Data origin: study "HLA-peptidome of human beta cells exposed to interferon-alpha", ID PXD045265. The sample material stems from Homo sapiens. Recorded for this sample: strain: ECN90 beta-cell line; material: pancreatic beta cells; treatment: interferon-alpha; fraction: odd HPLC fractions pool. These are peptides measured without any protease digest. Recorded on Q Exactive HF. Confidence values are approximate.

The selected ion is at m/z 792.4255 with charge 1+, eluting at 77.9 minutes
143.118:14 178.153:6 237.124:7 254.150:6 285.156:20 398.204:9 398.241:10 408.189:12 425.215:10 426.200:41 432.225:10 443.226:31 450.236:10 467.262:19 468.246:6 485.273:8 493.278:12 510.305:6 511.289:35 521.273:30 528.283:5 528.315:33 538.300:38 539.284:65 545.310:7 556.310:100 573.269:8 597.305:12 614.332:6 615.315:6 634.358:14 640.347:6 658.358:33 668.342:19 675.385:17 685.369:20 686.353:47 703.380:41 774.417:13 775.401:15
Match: ASLGNLFA
Confidence in the match: highly likely, 95%
Chemical formula: C36H57N9O11 | Theoretical neutral mass: 791.4178 Da | Precursor mass error: +0.6 ppm | Share of listed intensity explained: 70% | Bond coverage: 5 of 7
Fragment ions:
y2	237.124
y5	521.273
y6	634.358
b5	443.226
b6	556.310
b7	703.380
b5-H2O	425.215
b5-NH3	426.200
b6-H2O	538.300
b6-NH3	539.284
b7-H2O	685.369
b7-NH3	686.353
a6	528.315
a7	675.385
parent-H2O	774.417
parent-NH3	775.401
internal-LGN	285.156
internal-LGNL	398.241
internal-GNLF	432.225